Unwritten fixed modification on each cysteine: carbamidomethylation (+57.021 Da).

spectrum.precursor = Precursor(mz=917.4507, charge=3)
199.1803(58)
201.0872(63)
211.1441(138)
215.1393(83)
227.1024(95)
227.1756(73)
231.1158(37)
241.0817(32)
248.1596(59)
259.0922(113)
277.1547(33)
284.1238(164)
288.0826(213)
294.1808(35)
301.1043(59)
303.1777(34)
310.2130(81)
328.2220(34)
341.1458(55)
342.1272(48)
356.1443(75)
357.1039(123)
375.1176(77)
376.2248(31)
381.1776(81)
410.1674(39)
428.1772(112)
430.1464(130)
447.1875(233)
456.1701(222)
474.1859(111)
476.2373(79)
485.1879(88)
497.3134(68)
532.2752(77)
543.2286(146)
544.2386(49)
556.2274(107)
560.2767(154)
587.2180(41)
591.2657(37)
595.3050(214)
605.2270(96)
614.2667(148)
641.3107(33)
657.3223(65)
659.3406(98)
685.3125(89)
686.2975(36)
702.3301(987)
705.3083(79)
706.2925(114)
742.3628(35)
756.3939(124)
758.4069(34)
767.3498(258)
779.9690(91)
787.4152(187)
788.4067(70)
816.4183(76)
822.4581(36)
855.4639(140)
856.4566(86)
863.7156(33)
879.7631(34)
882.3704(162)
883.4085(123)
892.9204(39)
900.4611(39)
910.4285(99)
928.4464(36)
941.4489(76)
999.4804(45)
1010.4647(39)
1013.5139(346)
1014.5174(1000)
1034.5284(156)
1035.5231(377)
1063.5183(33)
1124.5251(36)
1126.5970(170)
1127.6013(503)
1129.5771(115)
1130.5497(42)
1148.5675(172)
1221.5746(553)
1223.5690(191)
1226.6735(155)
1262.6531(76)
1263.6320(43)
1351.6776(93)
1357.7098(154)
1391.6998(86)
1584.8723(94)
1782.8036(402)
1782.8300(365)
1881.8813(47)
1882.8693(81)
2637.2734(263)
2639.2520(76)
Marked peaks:
595.3050: y4
767.3498: y6
882.3704: y7
1010.4647: y8
1124.5251: y9
1221.5746: y10
1782.8036: y15
1881.8813: y16
941.4489: y16^2+
2637.2734: y23
879.7631: y23^3+
211.1441: b2
657.3223: b6
883.4085: y15-17^2+
1223.5690: b22-17^2+
1882.8693: y16 13C
Match: LPPGEYIVVPSTFEPNKDGDFCIR (prob. 90%)
Formula: C125H188N30O38S; Theoretical neutral mass: 2749.3422 Da; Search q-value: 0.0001; Measured neutral mass: 2749.330 Da; Order not fixed by the main ion series: P3-Y6, I7-V8, P10-E14, G19-D20, F21-R24

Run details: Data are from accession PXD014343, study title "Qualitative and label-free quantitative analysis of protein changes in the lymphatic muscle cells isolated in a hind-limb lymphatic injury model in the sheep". The analysed material came from Ovis aries. Sample details: material: primary lymphatic muscle cells (cultured); medium: DMEM high glucose with 10% fetal bovine serum; pooling: cells pooled from three sheep by leg of origin. Digestion protease: trypsin. MS instrument: Q Exactive.